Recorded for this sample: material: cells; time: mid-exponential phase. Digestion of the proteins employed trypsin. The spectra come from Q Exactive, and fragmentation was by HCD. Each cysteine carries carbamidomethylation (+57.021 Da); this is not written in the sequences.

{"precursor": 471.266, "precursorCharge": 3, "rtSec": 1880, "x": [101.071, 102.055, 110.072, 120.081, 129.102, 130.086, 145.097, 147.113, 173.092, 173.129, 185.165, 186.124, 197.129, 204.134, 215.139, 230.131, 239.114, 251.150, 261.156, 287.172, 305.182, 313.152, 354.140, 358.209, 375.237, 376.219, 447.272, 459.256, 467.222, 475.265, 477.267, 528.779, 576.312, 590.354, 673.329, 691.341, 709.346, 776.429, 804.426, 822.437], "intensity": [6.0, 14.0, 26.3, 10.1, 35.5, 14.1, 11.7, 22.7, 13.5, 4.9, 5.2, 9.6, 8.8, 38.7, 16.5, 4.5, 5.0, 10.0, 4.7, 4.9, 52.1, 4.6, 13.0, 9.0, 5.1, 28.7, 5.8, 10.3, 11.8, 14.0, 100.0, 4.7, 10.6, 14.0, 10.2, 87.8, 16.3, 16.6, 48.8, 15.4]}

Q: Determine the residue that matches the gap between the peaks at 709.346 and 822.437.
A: Between the peaks lies a gap of 113.091, matching leucine or isoleucine (L/I), for which the residue mass is 113.084.

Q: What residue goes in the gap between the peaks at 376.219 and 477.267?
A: Delta = 101.048; match: threonine (T) (residue mass 101.048).

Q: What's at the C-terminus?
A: Lysine, K.

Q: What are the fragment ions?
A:
147.113  y1+ +K
204.134  y2+ +G
305.182  y3+ +T
376.219  y4+ +A
477.267  y5+ +T
590.354  y6+ +I
709.346  b6+
822.437  b7+ +L
129.102  y1-H2O+
130.086  y1-NH3+
186.124  y2-H2O+
287.172  y3-H2O+
358.209  y4-H2O+
459.256  y5-H2O+
230.131  y5-H2O++
475.265  b4-H2O+
576.312  b5-H2O+
691.341  b6-H2O+
804.426  b7-H2O+
102.055  a1+
215.139  a2+
145.097  int TA-CO
173.092  int TA
239.114  int HT
251.150  int LH
354.140  int HTD
467.222  int LHTD
110.072  H immonium

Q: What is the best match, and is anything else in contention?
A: ELLHTDLITATGK, probability 99%

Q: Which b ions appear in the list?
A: b6 and b7.

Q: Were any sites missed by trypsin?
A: None.